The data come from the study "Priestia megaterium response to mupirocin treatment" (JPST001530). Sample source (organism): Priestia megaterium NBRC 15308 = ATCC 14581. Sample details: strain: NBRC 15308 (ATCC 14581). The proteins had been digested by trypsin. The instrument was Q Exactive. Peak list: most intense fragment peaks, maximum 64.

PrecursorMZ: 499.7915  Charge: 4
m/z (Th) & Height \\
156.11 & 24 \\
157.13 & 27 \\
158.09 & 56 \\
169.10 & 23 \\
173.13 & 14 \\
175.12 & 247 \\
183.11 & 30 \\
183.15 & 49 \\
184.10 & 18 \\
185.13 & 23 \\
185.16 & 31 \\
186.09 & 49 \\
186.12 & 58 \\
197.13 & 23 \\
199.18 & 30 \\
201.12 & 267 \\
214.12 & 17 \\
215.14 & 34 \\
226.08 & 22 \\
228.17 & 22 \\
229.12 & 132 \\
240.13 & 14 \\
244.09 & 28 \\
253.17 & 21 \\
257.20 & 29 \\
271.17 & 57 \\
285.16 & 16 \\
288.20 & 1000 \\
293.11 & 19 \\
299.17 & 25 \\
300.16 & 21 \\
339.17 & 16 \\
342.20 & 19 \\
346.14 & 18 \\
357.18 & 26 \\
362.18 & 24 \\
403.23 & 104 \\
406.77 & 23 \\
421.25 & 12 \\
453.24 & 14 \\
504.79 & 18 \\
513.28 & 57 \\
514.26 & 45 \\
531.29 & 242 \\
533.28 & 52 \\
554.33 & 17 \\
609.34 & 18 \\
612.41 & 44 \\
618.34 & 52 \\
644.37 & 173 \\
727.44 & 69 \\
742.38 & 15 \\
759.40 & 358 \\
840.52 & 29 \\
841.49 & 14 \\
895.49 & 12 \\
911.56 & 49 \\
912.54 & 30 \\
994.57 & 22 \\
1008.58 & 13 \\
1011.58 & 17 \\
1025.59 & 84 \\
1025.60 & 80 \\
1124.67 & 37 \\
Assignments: 157.13 LA-CO internal, 158.09 y1-NH3, 175.12 y1, 185.13 LA internal, 186.09 AN internal, 186.12 NV-CO internal, 201.12 LD-CO internal, 214.12 NV internal, 229.12 LD internal, 244.09 QD internal, 257.20 b2, 271.17 y2-NH3, 285.16 ANV internal, 288.20 y2, 299.17 LAN internal, 300.16 DLA internal, 342.20 LLD internal, 357.18 DIQ internal, 403.23 y3, 504.79 b9-NH3^2+, 513.28 y4-H2O, 514.26 y4-NH3, 531.29 y4, 554.33 b10-NH3^2+, 612.41 b5, 644.37 y5, 727.44 b6, 759.40 y6, 840.52 b7, 911.56 b8, 1008.58 b9-NH3, 1025.60 b9, 1124.67 b10
First choice: KKELLDLANVLDIQDLR [very high, 99%]
Molecular formula: C88H154N24O28
Calculated monoisotopic mass: 1995.1364 Da
Backbone bonds with an ion: 13 of 16
Protein match: Bacillithiol biosynthesis deacetylase BshB2 (bshB2, A0A0B6AYS9)
Location: 63-79
Precursor neutral mass: 1995.137 Da